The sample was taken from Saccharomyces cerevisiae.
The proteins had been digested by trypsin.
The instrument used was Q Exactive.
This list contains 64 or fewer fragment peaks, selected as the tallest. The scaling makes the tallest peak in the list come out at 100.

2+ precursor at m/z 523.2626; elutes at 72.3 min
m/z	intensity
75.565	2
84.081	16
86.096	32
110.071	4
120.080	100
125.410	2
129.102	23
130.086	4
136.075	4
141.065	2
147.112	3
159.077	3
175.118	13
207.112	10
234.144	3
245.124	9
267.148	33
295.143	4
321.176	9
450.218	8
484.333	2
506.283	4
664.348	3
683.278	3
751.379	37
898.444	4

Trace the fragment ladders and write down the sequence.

Precursor: m/z 523.2626; charge: 2+; neutral mass: 1044.511 Da.

Beginning at water plus a proton (19.018), read the y ions from the C-terminus:
y1 147.112: +128.094 = K
y2 234.144: +87.032 = S
y3 321.176: +87.032 = S
y4 450.218: +129.042 = E
y6 664.348: +214.130 = possibly L/I + T
y7 751.379: +87.031 = S
y8 898.444: +147.065 = F
From the last y ion up to MH+: 147.07 = F

Result: FFS(214.130 Da)ESSK, incomplete where a mass is shown.

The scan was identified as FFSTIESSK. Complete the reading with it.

TI accounts for the 214.130 gap (calc. 214.132).
The whole peptide comes to 1044.513 Da, against 1044.511 measured.

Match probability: 99%
Peak labels: Imm-K-NH3 at 84.081, Imm-L/I at 86.096, Imm-F at 120.080, y1-H2O at 129.102, y1-NH3 at 130.086, y1 at 147.112, y2 at 234.144, a2 at 267.148, b2 at 295.143, y3 at 321.176, y4 at 450.218, y6 at 664.348, y7 at 751.379, y8 at 898.444